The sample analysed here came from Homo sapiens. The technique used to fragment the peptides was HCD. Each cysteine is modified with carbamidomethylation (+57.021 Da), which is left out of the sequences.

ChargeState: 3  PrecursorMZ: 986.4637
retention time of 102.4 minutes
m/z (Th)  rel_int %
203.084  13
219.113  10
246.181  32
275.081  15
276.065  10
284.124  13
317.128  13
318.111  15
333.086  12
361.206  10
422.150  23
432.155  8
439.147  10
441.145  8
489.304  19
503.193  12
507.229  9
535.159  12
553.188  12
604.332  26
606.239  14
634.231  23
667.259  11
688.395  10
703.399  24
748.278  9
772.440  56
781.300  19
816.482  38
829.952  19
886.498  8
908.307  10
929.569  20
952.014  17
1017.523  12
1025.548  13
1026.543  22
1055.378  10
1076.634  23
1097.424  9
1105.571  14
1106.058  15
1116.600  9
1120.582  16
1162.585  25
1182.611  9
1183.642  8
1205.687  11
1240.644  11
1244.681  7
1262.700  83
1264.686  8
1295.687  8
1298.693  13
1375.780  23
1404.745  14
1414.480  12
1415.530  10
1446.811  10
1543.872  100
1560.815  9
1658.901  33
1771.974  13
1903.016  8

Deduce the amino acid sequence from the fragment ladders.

From precursor m/z 986.4637 and charge 3+, the neutral mass comes to 2956.369 Da.

The y series is read from the C-terminus and starts from water plus a proton (19.018):
y2 246.181: +227.163 = possibly K + V
y3 361.206: +115.025 = D
y4 489.304: +128.098 = K
y5 604.332: +115.028 = D
y6 703.399: +99.067 = V
y7 816.482: +113.083 = L/I
y8 929.569: +113.087 = L/I
y9 1076.634: +147.065 = F
y10 1205.687: +129.053 = E
y11 1262.700: +57.013 = G
y12 1375.780: +113.080 = L/I
y13 1446.811: +71.031 = A
y14 1543.872: +97.061 = P
y15 1658.901: +115.029 = D
y16 1771.974: +113.073 = L/I
y17 1903.016: +131.042 = M
Last y ion to whole peptide (MH+): 1054.36 = a gap of unknown composition

Reading the b ions from the N-terminus, with a proton (1.007) as the start:
b2 203.084: +202.077 = possibly A + M, or D + S, or T + T
b3 318.111: +115.027 = D
b5 535.159: +217.048 = possibly C(+57.02) + G
b6 634.231: +99.072 = V
b7 748.278: +114.047 = N
b8 908.307: +160.029 = C(+57.02)
b9 1055.378: +147.071 = F

Reading, N- to C-terminus: (202.077 Da)D(217.048 Da)VNCFMLDPALGEFLLVDKD(227.163 Da) (unresolved stretches are given as masses). I and L are not distinguished.

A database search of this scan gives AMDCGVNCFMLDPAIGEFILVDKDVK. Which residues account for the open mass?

AM weighs 202.078, for the gap of 202.077.
C[Carbamidomethyl]G weighs 217.052, for the gap of 217.048.
VK weighs 227.163, for the gap of 227.163.
Total: 2956.384 Da calculated, 2956.369 Da from the precursor.

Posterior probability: 0.99
Labelled peaks: 203.084 b2 | 246.181 y2 | 275.081 internal-NC | 276.065 internal-DC | 284.124 internal-DPA | 317.128 internal-CGV | 318.111 b3 | 333.086 internal-DCG | 361.206 y3 | 422.150 internal-NCF | 432.155 internal-DCGV | 439.147 internal-CFM | 489.304 y4 | 507.229 internal-FMLD | 535.159 b5 | 553.188 internal-NCFM | 604.332 y5 | 606.239 a6 | 634.231 b6 | 688.395 y12^2 | 703.399 y6 | 748.278 b7 | 772.440 y14^2 | 816.482 y7 | 829.952 y15^2 | 886.498 y16^2 | 908.307 b8 | 929.569 y8 | 952.014 y17^2 | 1025.548 y18^2 | 1055.378 b9 | 1076.634 y9 | 1105.571 y19^2 | 1162.585 y20^2 | 1205.687 y10 | 1240.644 y22^2 | 1244.681 y11-18 | 1262.700 y11 | 1375.780 y12 | 1446.811 y13 | 1543.872 y14 | 1658.901 y15 | 1771.974 y16 | 1903.016 y17